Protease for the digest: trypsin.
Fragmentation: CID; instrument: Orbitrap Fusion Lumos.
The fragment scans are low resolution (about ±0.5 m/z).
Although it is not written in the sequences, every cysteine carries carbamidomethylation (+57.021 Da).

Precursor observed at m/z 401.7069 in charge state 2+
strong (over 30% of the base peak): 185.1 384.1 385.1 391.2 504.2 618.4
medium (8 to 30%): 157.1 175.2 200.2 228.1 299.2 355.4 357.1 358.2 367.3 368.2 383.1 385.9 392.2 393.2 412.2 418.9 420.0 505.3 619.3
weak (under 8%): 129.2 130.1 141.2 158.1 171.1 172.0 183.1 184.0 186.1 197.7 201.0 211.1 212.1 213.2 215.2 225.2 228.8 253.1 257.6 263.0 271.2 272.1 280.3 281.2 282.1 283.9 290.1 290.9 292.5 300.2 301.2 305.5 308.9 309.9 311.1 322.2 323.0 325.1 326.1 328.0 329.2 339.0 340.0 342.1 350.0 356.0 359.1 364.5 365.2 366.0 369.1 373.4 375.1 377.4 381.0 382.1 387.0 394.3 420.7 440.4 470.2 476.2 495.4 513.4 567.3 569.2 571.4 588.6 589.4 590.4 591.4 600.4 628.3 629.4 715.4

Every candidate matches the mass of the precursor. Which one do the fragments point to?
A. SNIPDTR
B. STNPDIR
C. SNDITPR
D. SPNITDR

Option D, SPNITDR. b and y ion matches: 7 for A, 4 for B, 7 for C and 14 for D.

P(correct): 0.99
Peak labels: 157.1 a2 or y1-18, 175.2 y1, 185.1 b2, 271.2 a3, 272.1 y2-18, 281.2 b3-18, 282.1 b3-17, 290.1 y2, 299.2 b3, 358.2 y6^2, 391.2 y3, 392.2 y3 13C, 412.2 b4, 504.2 y4, 505.3 y4 13C, 513.4 b5, 618.4 y5, 619.3 y5 13C, 628.3 b6, 715.4 y6